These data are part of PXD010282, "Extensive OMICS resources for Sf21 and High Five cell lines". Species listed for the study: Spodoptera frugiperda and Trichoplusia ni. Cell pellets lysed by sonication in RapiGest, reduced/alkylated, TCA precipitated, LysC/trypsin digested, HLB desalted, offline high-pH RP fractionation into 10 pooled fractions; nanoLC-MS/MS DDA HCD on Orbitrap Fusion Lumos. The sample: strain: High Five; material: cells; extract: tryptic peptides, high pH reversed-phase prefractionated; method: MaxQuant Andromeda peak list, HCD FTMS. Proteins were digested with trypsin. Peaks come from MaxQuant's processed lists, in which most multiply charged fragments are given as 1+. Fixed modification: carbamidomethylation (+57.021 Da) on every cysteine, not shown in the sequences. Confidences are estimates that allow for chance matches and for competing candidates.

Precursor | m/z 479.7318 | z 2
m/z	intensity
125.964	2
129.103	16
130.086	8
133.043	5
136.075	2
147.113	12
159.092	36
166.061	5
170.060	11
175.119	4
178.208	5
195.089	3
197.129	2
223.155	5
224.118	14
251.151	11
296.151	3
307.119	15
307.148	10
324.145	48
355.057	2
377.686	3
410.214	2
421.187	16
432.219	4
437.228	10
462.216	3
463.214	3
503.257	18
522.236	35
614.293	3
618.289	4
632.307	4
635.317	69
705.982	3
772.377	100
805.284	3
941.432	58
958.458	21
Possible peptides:
  WHLTNCK	high
Molecular formula: C42H63N13O11S; Mass error: -0.0 ppm; Matched intensity: 71%; Cleavages seen: 6 of 6; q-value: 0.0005; Protein match: Small ribosomal subunit protein RACK1 (LOC118272196, A0A2H1WAA4); Taxon: Spodoptera frugiperda; Neutral mass: 957.449 Da; Specificity: one end was not made by the enzyme
Annotation: y1 147.11, y2 307.15, y3 421.19, y4 522.24, y5 635.32, y6 772.38, b2 324.15, b3 437.23, y1-18 129.10, y1-17 130.09, y5-17 618.29, y6-18^2+ 377.69, a2 296.15, p 958.46, internal HL-28 223.16, internal HL 251.15, imm. C(cam) 133.04, imm. W 159.09